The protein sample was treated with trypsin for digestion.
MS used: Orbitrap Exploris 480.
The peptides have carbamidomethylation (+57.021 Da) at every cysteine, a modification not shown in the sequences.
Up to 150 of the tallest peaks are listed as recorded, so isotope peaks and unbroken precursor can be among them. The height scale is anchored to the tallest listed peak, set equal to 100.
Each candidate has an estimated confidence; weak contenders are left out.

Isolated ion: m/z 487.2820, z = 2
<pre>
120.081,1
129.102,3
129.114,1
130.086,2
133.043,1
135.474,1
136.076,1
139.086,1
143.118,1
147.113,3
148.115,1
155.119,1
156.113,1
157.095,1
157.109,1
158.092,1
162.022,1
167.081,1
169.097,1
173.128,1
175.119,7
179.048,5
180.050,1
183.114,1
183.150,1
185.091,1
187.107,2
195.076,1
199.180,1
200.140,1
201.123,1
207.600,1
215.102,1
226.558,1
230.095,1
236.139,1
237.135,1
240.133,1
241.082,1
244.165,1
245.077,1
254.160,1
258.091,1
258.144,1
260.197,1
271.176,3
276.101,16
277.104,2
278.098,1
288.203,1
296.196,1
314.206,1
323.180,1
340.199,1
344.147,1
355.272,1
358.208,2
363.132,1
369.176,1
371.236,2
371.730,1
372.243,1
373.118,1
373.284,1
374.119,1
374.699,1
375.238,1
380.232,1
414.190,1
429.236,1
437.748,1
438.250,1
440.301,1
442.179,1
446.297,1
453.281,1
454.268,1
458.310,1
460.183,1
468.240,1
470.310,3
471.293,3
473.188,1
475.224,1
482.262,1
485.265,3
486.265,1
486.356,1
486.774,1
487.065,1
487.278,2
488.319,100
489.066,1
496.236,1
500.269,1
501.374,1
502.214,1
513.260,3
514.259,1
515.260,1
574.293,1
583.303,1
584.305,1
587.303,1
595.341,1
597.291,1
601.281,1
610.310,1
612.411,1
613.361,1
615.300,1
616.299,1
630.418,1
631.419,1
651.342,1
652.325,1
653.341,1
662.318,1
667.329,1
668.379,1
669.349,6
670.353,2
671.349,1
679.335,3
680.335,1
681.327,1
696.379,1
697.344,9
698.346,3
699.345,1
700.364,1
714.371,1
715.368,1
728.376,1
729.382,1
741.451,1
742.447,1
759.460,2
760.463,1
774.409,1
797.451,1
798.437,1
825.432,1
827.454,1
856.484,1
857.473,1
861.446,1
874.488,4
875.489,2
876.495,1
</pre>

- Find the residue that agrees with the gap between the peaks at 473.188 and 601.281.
  Spacing 128.093 -> lysine (K), residue mass 128.095.

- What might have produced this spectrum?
  VDEEKLLK, confident

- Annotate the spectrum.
  129.102 y1-H2O; 130.086 y1-NH3; 147.113 y1; 148.115 y1 M+1; 187.107 a2; 215.102 b2; 260.197 y2; 344.147 b3; 355.272 y3-H2O; 371.236 y6-H2O 2+; 373.284 y3; 374.119 int. DEE; 380.232 y6 2+; 429.236 y7-NH3 2+; 437.748 y7 2+; 438.250 y7 2+ M+1; 473.188 b4; 500.269 int. EEKL; 501.374 y4; 502.214 int. DEEK; 601.281 b5; 612.411 y5-H2O; 630.418 y5; 631.419 y5 M+1; 697.344 b6-NH3; 698.346 b6-NH3 M+1; 699.345 b6-NH3 M+2; 714.371 b6; 715.368 b6 M+1; 741.451 y6-H2O; 759.460 y6; 760.463 y6 M+1; 827.454 b7; 856.484 y7-H2O; 857.473 y7-NH3; 874.488 y7; 875.489 y7 M+1; 876.495 y7 M+2

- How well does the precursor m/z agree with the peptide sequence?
  The computed m/z is 487.2819; the error is therefore +0.3 ppm.